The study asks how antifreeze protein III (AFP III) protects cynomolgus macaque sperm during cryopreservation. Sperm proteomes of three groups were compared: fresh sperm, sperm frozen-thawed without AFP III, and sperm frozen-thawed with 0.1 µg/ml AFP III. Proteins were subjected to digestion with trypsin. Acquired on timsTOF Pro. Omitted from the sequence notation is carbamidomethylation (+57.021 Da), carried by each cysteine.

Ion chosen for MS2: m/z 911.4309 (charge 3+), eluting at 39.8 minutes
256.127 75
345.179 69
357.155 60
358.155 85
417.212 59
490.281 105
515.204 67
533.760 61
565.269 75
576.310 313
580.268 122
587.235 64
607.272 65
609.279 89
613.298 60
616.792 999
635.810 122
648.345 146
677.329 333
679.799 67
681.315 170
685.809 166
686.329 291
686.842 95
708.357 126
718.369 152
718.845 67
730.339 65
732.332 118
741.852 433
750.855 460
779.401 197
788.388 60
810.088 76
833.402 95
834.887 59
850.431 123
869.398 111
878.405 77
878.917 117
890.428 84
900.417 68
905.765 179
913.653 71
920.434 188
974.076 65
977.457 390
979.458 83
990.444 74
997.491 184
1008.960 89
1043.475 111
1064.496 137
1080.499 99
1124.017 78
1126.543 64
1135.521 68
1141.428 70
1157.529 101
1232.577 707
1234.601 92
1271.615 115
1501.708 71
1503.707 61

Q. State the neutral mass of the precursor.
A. 2731.271 Da [(m/z − 1.00728) × 3].

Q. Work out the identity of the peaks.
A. y5 = 576.31, y7 +AA = 718.37, y8 +D = 833.40, y8(2+) = 417.21, y9 +S = 920.43, y10 +G = 977.46, y11 +S = 1064.50, y12 +A = 1135.52, y13 +P = 1232.58, y13(2+) = 616.79, y14(2+) +E = 681.32, y16(2+) +LT = 788.39, b7 = 708.36, b8 +A = 779.40, b9 +A = 850.43, b10 +F = 997.49, b11 +C = 1157.53, b12(2+) +L = 635.81, b13(2+) +T = 686.33, b14(2+) +E = 750.86, b16(2+) +PA = 834.89, b17(2+) +S = 878.41, b21(2+) = 1043.48, b13-H2O(2+) = 677.33, b14-H2O(2+) = 741.85, b17-H2O(2+) = 869.40, p-NH3(3+) = 905.77, internal PAS = 256.13, internal PASGSD = 515.20

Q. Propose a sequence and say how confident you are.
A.
1) LASGEHIAAFCLTEPASGSDAASVQSR, very high, 99%

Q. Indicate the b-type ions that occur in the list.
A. b7, b8, b9, b10, b11, b12, b13, b14, b16, b17 and b21.

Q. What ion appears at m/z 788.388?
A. mz=788.388; ion=y16(2+); description=the last 16 residues (LTEPASGSDAASVQSR), charge 2+